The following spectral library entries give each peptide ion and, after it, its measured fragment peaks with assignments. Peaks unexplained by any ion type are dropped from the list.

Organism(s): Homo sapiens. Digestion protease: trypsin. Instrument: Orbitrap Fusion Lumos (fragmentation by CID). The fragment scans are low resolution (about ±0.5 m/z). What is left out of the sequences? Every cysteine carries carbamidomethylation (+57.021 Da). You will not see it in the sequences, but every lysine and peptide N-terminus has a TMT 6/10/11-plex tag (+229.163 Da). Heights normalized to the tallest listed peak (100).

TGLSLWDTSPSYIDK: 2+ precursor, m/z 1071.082
[376.33 48][y1] [377.34 10][y1 M+1] [388.35 9][b2] [473.42 12][a3] [491.36 20][y2]
[501.38 19][b3] [570.39 8][b4-H2O] [588.42 30][b4] [589.44 12][b4 M+1] [604.47 9][y3]
[673.51 10][a5] [683.49 10][b5-H2O] [701.48 35][b5] [702.51 9][b5 M+1] [859.57 9][a6]
[887.62 24][b6] [888.59 10][b6 M+1] [951.61 53][y6] [952.58 37][y6 M+1] [1002.62 100][b7]
[1003.66 81][b7 M+1] [1038.66 25][y7] [1103.76 15][b8] [1139.70 81][y8] [1172.70 10][b9-H2O]
[1173.68 9][b9-H2O M+1] [1190.69 22][b9] [1254.77 27][y9] [1440.75 27][y10] [1553.75 9][y11]
[1766.02 19][b14]
Confidence: 0.99

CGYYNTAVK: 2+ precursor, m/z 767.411
[362.25 17][a1] [376.35 85][y1] [390.28 34][b1] [447.33 23][b2] [475.41 46][y2]
[546.49 40][y3] [582.36 38][a3] [610.39 68][b3] [629.51 4][y4-H2O] [647.53 38][y4]
[743.51 5][y5-H2O] [744.55 22][y5-NH3] [758.83 64][p-H2O++] [761.61 15][y5] [773.42 20][b4]
[859.52 3][a5] [887.52 47][b5] [888.43 4][b5 M+1] [924.71 67][y6] [960.53 7][a6]
[970.50 4][b6-H2O] [988.59 36][b6] [1031.57 6][a7] [1041.56 8][b7-H2O] [1059.60 68][b7]
[1060.58 4][b7 M+1] [1087.71 18][y7] [1130.62 7][a8] [1144.74 66][y8] [1145.56 6][y8 M+1]
[1158.68 100][b8] [1159.65 8][b8 M+1]
Confidence: 0.99

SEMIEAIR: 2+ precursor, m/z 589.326
[175.12 12][y1] [271.25 6][y2-NH3] [317.22 7][b1] [342.25 6][y3-NH3] [359.28 58][y3]
[418.33 6][a2] [446.33 24][b2] [549.46 5][a3] [559.23 13][b3-H2O] [577.36 28][b3]
[578.33 4][b3 M+1] [580.46 65][p-H2O++] [601.46 5][y5] [690.46 31][b4] [732.50 29][y6]
[791.53 9][a5] [819.51 100][b5] [861.59 14][y7] [890.54 79][b6] [975.61 5][a7]
[1003.62 38][b7]
Confidence: 0.99

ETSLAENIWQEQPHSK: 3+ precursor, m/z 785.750
[300.79 5][y3++] [349.21 9][y4++] [376.30 9][y1] [463.32 27][y2] [464.28 8][y2 M+1]
[544.56 17][b8++] [600.39 14][y3] [601.35 6][y3 M+1] [635.18 17][y8++] [637.65 18][b9++]
[660.45 14][b4] [661.49 4][b4 M+1] [679.56 6][y4-H2O] [697.48 100][y4] [698.50 47][y4 M+1]
[731.53 14][b5] [732.48 6][b5 M+1] [766.22 19][b11++] [808.49 9][y5-NH3] [809.62 5][y5-NH3 M+1]
[825.55 7][y5] [860.53 13][b6] [861.57 7][b6 M+1] [936.57 5][y6-H2O] [954.57 14][y6]
[974.60 24][b7] [975.61 16][b7 M+1] [1065.67 6][y7-NH3] [1082.66 8][y7] [1087.72 49][b8]
[1268.73 5][y8] [1273.73 14][b9] [1530.82 5][b11] [1658.88 7][b12]
Confidence: 0.99

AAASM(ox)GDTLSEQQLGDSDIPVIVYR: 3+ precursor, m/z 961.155
[338.18 10][y2] [437.28 18][y3] [550.36 7][y4] [746.54 100][y6] [768.74 10][b13++]
[824.90 11][b14++] [849.44 9][b7] [853.72 6][b15++] [859.65 7][y7] [1012.26 15][b18++]
[1059.80 12][b19-H2O++] [1063.60 19][b9] [1064.58 13][b9 M+1] [1068.97 75][b19++] [1150.57 6][b10]
[1158.65 5][y10-H2O] [1167.03 10][b21++] [1167.67 12][y21-H2O++] [1233.76 10][y11] [1279.63 8][b11]
[1535.79 6][b13] [1536.80 7][b13 M+1]
Confidence: 0.99